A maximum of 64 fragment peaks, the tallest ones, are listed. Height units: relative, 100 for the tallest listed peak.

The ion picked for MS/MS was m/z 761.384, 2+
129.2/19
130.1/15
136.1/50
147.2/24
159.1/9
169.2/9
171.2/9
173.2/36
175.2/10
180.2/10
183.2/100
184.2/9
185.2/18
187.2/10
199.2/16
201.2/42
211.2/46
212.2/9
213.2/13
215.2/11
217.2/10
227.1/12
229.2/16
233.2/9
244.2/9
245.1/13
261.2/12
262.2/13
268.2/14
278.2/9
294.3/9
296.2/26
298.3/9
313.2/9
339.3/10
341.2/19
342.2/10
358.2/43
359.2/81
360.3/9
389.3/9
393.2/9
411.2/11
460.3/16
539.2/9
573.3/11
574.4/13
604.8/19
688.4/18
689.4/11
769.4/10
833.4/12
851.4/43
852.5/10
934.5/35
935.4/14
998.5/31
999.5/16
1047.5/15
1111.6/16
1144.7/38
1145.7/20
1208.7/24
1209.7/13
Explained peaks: 147.2 y1 +K; 262.2 y2 +D; 359.2 y3 +P; 460.3 y4 +T; 574.4 y5 +N; 688.4 y6 +N; 851.4 y7 +Y; 998.5 y8 +M[Oxidation]; 1111.6 y9 +L; 1208.7 y10 +P; 201.2 b2 +LS; 411.2 b4 +LP; 129.2 y1-18; 244.2 y2-18; 245.1 y2-17; 833.4 y7-18; 183.2 b2-18; 296.2 b3-18; 393.2 b4-18; 173.2 a2; 136.1 Y immonium; 360.3 y3 13C; 852.5 y7 13C; 999.5 y8 13C; 1209.7 y10 13C
Suggested sequence: LSLPLM[Oxidation]YNNTPDK 0.99
Mods: oxidation on M6; Molecular formula: C67H108N16O22S; Monoisotopic mass: 1520.7545 Da; Matched intensity: 53%; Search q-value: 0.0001; Protein match: 3-hydroxyacyl-CoA dehydrogenase type-2 (725274, A0A7M7G1R7); Position in protein: 124-136; Measured neutral mass: 1520.753 Da; Residues the ladder does not order: L1-S2

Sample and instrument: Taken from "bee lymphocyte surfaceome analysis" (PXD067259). Organism of origin: Apis mellifera. Sample conditions: material: hemocytes; extract: cell-surface tryptic shaving peptides. The digest was prepared with trypsin. Fragmentation by HCD; spectra measured on Orbitrap Exploris 240. Fragment tolerance: 0.5 m/z.